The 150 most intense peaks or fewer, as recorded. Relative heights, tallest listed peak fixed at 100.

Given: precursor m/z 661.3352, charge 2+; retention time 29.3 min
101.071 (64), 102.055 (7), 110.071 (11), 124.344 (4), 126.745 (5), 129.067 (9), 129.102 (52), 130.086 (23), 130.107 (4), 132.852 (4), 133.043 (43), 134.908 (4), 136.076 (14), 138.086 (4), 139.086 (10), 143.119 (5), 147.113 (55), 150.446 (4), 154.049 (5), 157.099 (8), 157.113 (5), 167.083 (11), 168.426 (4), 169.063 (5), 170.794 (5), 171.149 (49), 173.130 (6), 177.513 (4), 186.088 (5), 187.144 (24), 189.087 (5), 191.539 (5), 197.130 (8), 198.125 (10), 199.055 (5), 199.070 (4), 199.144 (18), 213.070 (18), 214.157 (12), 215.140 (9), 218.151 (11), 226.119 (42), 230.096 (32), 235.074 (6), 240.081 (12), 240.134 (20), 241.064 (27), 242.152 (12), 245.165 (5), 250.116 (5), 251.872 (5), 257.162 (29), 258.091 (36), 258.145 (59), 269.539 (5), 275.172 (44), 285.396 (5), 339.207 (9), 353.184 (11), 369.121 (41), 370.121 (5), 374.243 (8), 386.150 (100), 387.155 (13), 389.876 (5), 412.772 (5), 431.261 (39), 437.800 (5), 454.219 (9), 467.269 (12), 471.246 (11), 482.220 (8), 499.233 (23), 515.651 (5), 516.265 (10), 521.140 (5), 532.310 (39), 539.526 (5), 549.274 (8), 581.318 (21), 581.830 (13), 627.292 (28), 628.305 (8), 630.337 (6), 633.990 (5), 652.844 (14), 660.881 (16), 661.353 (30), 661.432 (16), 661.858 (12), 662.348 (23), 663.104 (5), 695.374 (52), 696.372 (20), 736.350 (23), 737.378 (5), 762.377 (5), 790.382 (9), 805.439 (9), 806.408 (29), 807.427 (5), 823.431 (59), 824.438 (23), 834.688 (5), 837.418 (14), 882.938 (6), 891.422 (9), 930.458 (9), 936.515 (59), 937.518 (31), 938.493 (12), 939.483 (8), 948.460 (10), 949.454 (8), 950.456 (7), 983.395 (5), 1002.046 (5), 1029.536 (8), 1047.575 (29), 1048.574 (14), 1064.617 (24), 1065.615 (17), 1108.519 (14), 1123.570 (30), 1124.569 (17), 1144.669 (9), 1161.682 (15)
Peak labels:
* 147.11 = y1+
* 275.17 = y2+
* 374.24 = y3+
* 431.26 = y4+
* 532.31 = y5+
* 695.37 = y6+
* 823.43 = y7+
* 936.52 = y8+
* 581.32 = y10++
* 258.09 = b2+
* 386.15 = b3+
* 499.23 = b4+
* 627.29 = b5+
* 129.10 = y1-H2O+
* 130.09 = y1-NH3+
* 257.16 = y2-H2O+
* 258.15 = y2-NH3+
* 806.41 = y7-NH3+
* 240.08 = b2-H2O+
* 369.12 = b3-NH3+
* 133.04 = a1+
* 230.10 = a2+
* 157.10 = internal GV
* 198.13 = internal PQ-CO
* 214.16 = internal QL-CO
* 226.12 = internal PQ
* 242.15 = internal QL
* 101.07 = immonium Q
* 136.08 = immonium Y
* 130.11 = y1-H2O+ 13C
* 370.12 = b3-NH3+ 13C
* 387.16 = b3+ 13C
* 696.37 = y6+ 13C
* 824.44 = y7+ 13C
* 937.52 = y8+ 13C
Interpretation: C[+57.0215]PQLQYTGVQK (99%)
Formula: C57H92N16O18S | Calculated mass: 1320.6496 Da | Share of listed intensity explained: 55% | Backbone bonds with an ion: 10 of 10 | Protein: Latent-transforming growth factor beta-binding protein 3 (LTBP3, Q9NS15) | Protein positions: 319-329 | Taxon: Homo sapiens | Precursor neutral mass: 1320.656 Da | Order not fixed by the main ion series: none

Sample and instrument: The biological source of the sample is Homo sapiens. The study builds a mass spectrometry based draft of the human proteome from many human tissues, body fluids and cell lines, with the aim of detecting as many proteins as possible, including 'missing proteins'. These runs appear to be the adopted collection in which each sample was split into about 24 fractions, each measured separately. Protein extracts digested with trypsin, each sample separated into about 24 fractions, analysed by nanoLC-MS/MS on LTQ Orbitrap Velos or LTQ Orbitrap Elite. The digestion used trypsin. MS/MS fragmentation: HCD.